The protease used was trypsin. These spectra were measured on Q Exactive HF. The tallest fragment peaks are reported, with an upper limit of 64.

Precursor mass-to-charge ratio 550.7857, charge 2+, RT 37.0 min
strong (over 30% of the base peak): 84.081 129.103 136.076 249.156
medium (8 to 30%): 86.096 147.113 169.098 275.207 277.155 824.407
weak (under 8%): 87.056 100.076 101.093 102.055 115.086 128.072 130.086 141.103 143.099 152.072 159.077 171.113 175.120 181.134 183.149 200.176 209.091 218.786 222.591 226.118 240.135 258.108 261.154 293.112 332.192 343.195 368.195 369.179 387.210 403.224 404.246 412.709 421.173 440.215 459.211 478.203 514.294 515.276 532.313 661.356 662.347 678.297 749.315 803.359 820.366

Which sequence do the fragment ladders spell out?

Neutral mass 1099.557 Da (precursor m/z 550.7857, 2+).

y series, reading in from the C-terminus, initial value water plus a proton (19.018):
y1 147.113: +128.095 = K
y2 275.207: +128.094 = K
y3 404.246: +129.039 = E
y4 532.313: +128.067 = Q
y5 661.356: +129.043 = E
y6 824.407: +163.051 = Y
From the last y ion up to MH+: 276.16 = possibly L/I + Y (order not shown)

b ions in order from the N-terminus, measured from a proton (1.007):
b2 277.155: +276.148 = possibly L/I + Y (order not shown)
b3 440.215: +163.060 = Y

The steps fix [276.148 Da]YEQEKK, where a mass stands for residues that they leave open.

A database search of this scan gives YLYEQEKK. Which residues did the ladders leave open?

YL accounts for the 276.148 gap (calc. 276.147).
Peptide mass: 1099.555 Da (calculated).

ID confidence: near certain
Fragment matches: y1 (147.11); y2 (275.21); y3 (404.25); y4 (532.31); y5 (661.36); y6 (824.41); y6++ (412.71); b2 (277.16); b3 (440.22); y1-H2O (129.10); y1-NH3 (130.09); y4-H2O (514.29); y4-NH3 (515.28); a2 (249.16); int. EQ (258.11); int. YE (293.11); int. YEQ (421.17); immonium K-NH3 (84.08); immonium L/I (86.10); immonium E (102.06); immonium Y (136.08)